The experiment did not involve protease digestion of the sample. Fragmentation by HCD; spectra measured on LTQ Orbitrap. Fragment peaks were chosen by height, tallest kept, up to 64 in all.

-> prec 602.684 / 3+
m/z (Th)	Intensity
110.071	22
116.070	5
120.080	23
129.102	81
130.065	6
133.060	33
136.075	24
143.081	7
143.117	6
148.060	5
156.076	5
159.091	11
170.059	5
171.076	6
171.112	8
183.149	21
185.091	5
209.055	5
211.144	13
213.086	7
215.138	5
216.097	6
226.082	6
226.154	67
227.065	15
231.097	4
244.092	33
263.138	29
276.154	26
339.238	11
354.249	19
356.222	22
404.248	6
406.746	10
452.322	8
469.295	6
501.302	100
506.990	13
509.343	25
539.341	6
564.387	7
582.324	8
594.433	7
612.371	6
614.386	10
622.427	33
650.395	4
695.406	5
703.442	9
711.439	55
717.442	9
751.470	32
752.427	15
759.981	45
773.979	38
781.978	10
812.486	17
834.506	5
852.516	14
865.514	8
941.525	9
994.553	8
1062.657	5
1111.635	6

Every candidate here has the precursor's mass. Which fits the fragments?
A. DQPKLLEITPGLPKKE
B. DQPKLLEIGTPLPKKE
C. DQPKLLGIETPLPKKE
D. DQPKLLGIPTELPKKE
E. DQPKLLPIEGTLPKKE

Answer: C
Matched b and y ions: 10 for A, 15 for B, 18 for C, 13 for D and 10 for E.

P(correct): 99%
Peak assignments:
y4	501.302
y6	711.439
b2	244.092
internal PKLLGI	622.427
y2	276.154
internal PKLLG	509.343
y6^2	356.222
internal PKK	354.249
y7	812.486
b7	752.427
b2-NH3	227.065
internal PKL	339.238
y7^2	406.746
y5	614.386
y14^2	781.978
y8	941.525
b8	865.514
b9	994.553
internal PKLL	452.322
b5	582.324
internal PLPKK	564.387
a2	216.097
y3	404.248
b2-H2O	226.082
y10	1111.635
b6	695.406
y1	148.060